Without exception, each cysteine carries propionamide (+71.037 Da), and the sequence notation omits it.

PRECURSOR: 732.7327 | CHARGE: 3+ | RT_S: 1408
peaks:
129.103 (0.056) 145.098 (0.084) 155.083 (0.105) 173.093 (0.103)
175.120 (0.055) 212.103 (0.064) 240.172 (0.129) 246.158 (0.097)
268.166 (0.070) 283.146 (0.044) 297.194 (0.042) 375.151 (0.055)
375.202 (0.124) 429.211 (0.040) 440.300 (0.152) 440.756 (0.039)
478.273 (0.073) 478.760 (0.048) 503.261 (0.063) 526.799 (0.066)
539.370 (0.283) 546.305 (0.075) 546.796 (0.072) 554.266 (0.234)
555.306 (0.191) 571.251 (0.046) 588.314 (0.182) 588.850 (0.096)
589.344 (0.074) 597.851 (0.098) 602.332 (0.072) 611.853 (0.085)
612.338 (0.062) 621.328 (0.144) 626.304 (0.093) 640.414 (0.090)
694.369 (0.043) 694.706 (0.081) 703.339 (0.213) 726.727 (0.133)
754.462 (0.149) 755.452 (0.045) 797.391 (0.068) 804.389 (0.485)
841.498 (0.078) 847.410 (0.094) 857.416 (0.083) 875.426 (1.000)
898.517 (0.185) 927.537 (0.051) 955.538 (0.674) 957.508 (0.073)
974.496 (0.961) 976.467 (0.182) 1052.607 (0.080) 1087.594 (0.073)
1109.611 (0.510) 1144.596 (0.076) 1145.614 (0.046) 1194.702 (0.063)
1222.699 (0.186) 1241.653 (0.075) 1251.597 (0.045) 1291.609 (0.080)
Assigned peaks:
* 175.120 = y1 +R
* 246.158 = y2 +A
* 375.202 = y3 +E
* 588.314 = y5 +NV
* 703.339 = y6 +D
* 804.389 = y7 +T
* 875.426 = y8 +A
* 974.496 = y9 +V
* 1144.596 = y11 +GI
* 1241.653 = y12 +P
* 621.328 = y12^2
* 440.300 = b4
* 539.370 = b5 +V
* 640.414 = b6 +T
* 754.462 = b7 +N
* 841.498 = b8 +S
* 898.517 = b9 +G
* 955.538 = b10 +G
* 478.273 = b10^2
* 526.799 = b11^2 +P
* 1109.611 = b12 +G
* 555.306 = b12^2
* 1222.699 = b13 +I
* 611.853 = b13^2
* 857.416 = y8-18
* 429.211 = y8-18^2
* 440.756 = b9-18^2
* 546.305 = b12-18^2
* 546.796 = b12-17^2
* 927.537 = a10
* 1194.702 = a13
* 726.727 = p-18^3
* 145.098 = internal-AT-28
* 155.083 = internal-GP
* 173.093 = internal-AT
* 212.103 = internal-GGP
* 268.166 = internal-PGI
Proposed peptides: {"RVAIVTNSGGPGIVATDNVEAR": "99%"}
Molecular formula: C92H158N30O32
Calculated mass: 2195.1658 Da
Precursor mass error: +4.7 ppm
Measured neutral mass: 2195.176 Da

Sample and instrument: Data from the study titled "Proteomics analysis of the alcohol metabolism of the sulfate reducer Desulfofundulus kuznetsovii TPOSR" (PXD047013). Sample organism: Desulfofundulus sp. TPOSR. Digestion protease: trypsin. Instrument = Orbitrap Exploris 480; fragmentation = HCD.